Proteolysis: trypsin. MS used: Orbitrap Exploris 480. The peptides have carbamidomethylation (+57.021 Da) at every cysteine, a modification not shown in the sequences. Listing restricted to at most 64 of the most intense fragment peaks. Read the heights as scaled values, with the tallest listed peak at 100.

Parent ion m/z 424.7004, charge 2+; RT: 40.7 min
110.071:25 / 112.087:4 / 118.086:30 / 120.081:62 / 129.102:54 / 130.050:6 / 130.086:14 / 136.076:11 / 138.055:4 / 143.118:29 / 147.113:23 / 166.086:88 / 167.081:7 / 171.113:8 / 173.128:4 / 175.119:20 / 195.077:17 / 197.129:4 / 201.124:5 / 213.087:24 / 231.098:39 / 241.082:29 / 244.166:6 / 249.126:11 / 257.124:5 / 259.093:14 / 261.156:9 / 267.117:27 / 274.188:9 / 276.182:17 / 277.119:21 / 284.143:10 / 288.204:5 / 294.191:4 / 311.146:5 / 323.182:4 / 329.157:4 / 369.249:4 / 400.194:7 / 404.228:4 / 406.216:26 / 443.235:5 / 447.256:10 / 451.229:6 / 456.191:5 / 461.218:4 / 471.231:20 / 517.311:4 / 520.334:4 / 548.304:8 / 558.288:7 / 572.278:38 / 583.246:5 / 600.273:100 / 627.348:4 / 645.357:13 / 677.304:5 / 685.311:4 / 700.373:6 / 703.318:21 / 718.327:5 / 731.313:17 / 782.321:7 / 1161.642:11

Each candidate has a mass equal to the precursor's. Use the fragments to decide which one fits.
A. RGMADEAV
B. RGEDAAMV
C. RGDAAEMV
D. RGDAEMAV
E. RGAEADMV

The answer is C, RGDAAEMV.

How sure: 98%
What each peak is: {"b6": 600.273, "a6": 572.278, "y1": 118.086, "a7": 703.318, "b5": 471.231, "b7": 731.313, "y2": 249.126, "b4": 400.194, "b6-NH3": 583.246, "b3-H2O": 311.146, "a5": 443.235, "b3": 329.157, "R-NH3 immonium": 112.087}